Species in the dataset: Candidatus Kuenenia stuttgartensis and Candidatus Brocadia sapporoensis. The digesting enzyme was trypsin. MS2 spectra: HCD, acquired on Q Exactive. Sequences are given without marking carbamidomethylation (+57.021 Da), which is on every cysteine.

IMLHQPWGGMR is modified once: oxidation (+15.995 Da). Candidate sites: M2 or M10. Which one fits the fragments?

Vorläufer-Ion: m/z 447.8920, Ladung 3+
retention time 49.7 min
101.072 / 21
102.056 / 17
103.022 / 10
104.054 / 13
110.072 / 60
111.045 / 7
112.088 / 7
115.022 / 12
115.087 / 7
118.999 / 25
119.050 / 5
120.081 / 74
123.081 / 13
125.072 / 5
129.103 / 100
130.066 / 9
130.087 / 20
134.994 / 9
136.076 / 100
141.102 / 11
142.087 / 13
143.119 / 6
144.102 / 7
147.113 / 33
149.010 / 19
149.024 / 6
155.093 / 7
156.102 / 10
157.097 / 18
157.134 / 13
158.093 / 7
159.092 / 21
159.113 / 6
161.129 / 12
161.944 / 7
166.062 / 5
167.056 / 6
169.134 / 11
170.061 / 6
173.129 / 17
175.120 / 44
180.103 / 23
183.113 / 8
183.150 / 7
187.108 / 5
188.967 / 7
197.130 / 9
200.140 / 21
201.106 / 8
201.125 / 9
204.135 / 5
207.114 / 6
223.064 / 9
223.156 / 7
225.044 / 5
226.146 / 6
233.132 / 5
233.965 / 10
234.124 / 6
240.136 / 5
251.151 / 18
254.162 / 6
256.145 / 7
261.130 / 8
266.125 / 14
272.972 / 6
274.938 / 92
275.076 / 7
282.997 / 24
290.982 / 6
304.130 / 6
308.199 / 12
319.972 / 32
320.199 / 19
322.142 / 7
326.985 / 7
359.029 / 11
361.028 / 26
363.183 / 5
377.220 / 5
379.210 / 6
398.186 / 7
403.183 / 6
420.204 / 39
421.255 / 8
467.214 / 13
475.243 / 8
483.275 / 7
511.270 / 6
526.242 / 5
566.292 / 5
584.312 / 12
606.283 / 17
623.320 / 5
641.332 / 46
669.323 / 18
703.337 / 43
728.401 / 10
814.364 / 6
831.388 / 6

The residue carrying it is M2: IM[+15.9949]LHQPWGGMR. Localization to M2 is in line with b2 at 261.130, y4 at 420.204 and y6 at 703.337; localization to M10 is not.

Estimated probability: 0.99
Fragment assignments: 175.120 y1 | 363.183 y3 | 420.204 y4 | 606.283 y5 | 703.337 y6 | 831.388 y7 | 261.130 b2 | 511.270 b4 | 158.093 y1-NH3 | 814.364 y7-NH3 | 197.130 b2-CH4SO | 233.132 a2 | 483.275 a4 | 101.072 immonium Q | 104.054 immonium M | 110.072 immonium H | 112.088 immonium R-NH3 | 159.092 immonium W